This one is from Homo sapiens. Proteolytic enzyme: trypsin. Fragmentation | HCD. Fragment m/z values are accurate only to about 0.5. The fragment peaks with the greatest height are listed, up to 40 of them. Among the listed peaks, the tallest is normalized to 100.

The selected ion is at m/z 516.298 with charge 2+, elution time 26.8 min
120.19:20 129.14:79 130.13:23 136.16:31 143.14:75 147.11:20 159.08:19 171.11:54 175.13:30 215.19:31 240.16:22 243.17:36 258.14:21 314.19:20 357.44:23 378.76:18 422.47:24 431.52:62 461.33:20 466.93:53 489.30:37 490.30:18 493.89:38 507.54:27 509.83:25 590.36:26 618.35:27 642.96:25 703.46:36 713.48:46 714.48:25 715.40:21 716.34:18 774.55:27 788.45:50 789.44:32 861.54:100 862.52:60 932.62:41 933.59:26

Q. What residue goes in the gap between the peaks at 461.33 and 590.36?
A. Between the peaks lies a gap of 129.03, matching glutamate (E), for which the residue mass is 129.04.

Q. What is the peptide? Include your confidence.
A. VASALEKWK (99%)

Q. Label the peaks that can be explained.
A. y1 +K at 147.11, y3 +KW at 461.33, y4 +E at 590.36, y5 +L at 703.46, y6 +A at 774.55, y7 +S at 861.54, y7^2 at 431.52, y8 +A at 932.62, y8^2 at 466.93, b2 +VA at 171.11, b3 +S at 258.14, y1-H2O at 129.14, y6-H2O^2 at 378.76, y7-H2O^2 at 422.47, b3-H2O at 240.16, a2 at 143.14, precursor-H2O^2 at 507.54, imm W at 159.08, y7 13C at 862.52, y8 13C at 933.59

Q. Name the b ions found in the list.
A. b2 and b3.

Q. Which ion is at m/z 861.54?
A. m/z 861.54 is labelled y7, which refers to the last 7 residues (SALEKWK), charge 1+.

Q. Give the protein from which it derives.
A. Tyrosine-protein kinase BAZ1B (BAZ1B, Q9UIG0), residues 1145 to 1153.